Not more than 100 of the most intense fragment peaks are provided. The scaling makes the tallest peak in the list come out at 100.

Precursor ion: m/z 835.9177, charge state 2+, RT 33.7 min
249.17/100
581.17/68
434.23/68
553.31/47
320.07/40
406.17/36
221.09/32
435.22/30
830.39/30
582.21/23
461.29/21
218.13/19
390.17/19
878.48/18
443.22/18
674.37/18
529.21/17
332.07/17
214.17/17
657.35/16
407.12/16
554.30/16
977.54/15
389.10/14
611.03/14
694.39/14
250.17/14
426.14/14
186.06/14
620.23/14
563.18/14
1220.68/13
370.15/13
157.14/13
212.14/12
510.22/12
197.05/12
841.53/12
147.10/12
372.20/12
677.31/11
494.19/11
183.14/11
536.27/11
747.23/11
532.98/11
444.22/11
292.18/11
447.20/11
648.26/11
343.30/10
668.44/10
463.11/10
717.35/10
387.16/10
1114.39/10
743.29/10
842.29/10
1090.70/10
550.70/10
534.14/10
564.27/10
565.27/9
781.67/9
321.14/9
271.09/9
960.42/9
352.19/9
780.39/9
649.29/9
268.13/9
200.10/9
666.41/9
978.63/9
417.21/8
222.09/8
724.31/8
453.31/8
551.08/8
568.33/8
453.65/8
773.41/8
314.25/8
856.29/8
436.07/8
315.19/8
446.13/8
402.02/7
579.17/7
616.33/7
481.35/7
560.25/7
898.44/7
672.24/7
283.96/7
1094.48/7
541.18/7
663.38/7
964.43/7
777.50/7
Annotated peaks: 147.10 is y1 | 200.10 is y2-H2O | 218.13 is y2 | 221.09 is a2 | 249.17 is b2 | 292.18 is a3 | 314.25 is y3-H2O | 320.07 is b3 | 332.07 is y3 | 387.16 is y7²⁺ | 406.17 is a4 | 417.21 is b4-NH3 | 434.23 is b4 | 443.22 is y4-H2O | 461.29 is y4 | 553.31 is a5 | 560.25 is y5 | 563.18 is b5-H2O | 581.17 is b5 | 582.21 is b5 iso1 | 657.35 is y6-NH3 | 666.41 is a6 | 674.37 is y6 | 677.31 is b6-NH3 | 694.39 is b6 | 773.41 is y7 | 780.39 is y14²⁺ | 830.39 is y8 | 841.53 is b7 | 898.44 is b8 | 977.54 is y9 | 978.63 is y9 iso1 | 1090.70 is y10 | 1094.48 is b10-NH3 | 1220.68 is y11-NH3
Assignment: (pyro)-QHANFLFGVNVENAK
Reliability: 0.99
Mods: cyclisation to pyroglutamate on the N-terminus
Share of listed intensity explained: 52%
Bonds covered: 14 of 14
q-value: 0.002
Protein's organism: Chlamydomonas reinhardtii
Observed mass: 1669.821 Da
Order not shown by the fragments: none

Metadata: Biological source: Chlamydomonas reinhardtii. Affinity purification-mass spectrometry of Venus-3xFLAG-tagged chloroplast proteins in Chlamydomonas reinhardtii was used to map chloroplast protein-protein interactions. Each tagged bait line was purified twice from independently grown cultures, and co-purifying proteins were identified by LC-MS/MS. Cryo-ground cells, digitonin solubilization, anti-FLAG magnetic bead pull-down with 3xFLAG peptide elution, short SDS-PAGE, in-gel trypsin digestion; nanoLC C18 30-min gradient, Orbitrap Fusion Lumos DDA positive mode, HCD ion-trap MS2. Recorded for this sample: material: cells; genotype: expressing Venus-3xFLAG-tagged chloroplast protein; treatment: anti-FLAG affinity purification; medium: TP medium, air bubbling, 150 umol photons m-2 s-1 light; extract: FLAG pull-down eluate, in-gel tryptic digest. Digest: trypsin. Mass spectrometer: Orbitrap Fusion Lumos. Fragments were measured at unit resolution, so match them within 0.5 m/z.